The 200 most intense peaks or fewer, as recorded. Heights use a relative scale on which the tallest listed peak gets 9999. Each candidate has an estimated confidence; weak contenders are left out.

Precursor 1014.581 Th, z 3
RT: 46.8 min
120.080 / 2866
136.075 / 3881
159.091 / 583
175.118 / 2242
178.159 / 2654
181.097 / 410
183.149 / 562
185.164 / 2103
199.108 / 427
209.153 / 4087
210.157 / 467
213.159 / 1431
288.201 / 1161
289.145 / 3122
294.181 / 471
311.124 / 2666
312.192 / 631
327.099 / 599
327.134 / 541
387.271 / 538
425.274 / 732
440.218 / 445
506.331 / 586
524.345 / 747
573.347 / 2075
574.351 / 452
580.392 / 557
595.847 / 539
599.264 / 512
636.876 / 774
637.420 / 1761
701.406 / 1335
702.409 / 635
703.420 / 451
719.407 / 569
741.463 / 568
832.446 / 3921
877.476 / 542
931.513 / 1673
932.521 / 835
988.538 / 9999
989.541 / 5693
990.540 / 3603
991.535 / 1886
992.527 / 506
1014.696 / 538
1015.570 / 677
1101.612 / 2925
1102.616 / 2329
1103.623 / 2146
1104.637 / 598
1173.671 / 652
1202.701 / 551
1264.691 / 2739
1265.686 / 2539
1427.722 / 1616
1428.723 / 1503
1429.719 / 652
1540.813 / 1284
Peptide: VLPTLIFFSALISVLYYLGVMQWVIR
Probability: 0.99
Mods: none
Theoretical neutral mass: 3040.7228 Da
Matched intensity: 77%
Backbone bonds with an ion: 16 of 25
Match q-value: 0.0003
Organism: Vibrio cholerae
Residues the ladder does not order: V1-L2, P3-L5, F7-L11, I12-V14
Ions assigned:
  175.118 y1
  288.201 y2
  387.271 y3
  573.347 y4
  701.406 y5
  832.446 y6
  931.513 y7
  988.538 y8
  1101.612 y9
  1264.691 y10
  1427.722 y11
  1540.813 y12
  213.159 b2
  524.345 b5
  637.420 b6
  1202.701 b11
  506.331 b5-H2O
  185.164 a2
  181.097 int. PT-H2O
  199.108 int. PT
  294.181 int. LPT-H2O
  312.192 int. LPT
  327.134 int. YY
  425.274 int. LPTL
  440.218 int. LYY
  719.407 int. PTLIFF
  120.080 imm F
  136.075 imm Y
  159.091 imm W
  574.351 y4 13C
  702.409 y5 13C
  932.521 y7 13C
  989.541 y8 13C
  990.540 y8 13C2
  991.535 y8 13C3
  1102.616 y9 13C
  1103.623 y9 13C2
  1265.686 y10 13C
  1428.723 y11 13C
  1429.719 y11 13C2

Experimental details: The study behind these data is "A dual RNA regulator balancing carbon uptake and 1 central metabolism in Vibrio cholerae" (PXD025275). Sample species: Vibrio cholerae O1 biovar El Tor str. N16961. Co-immunoprecipitation proteomics to identify proteins binding the small protein VcdP in Vibrio cholerae. Wild-type cells carrying an empty vector control or a SPA-tagged VcdP over-expression plasmid were pulled down with anti-FLAG antibody, in three replicates each. Sample details: material: cell lysate immunoprecipitate; genotype: wild type with empty vector control; treatment: anti-FLAG pull-down; medium: LB; time: mid-log phase. Proteolytic enzyme: trypsin. For these measurements the instrument was Q Exactive Plus and fragmentation was done by HCD.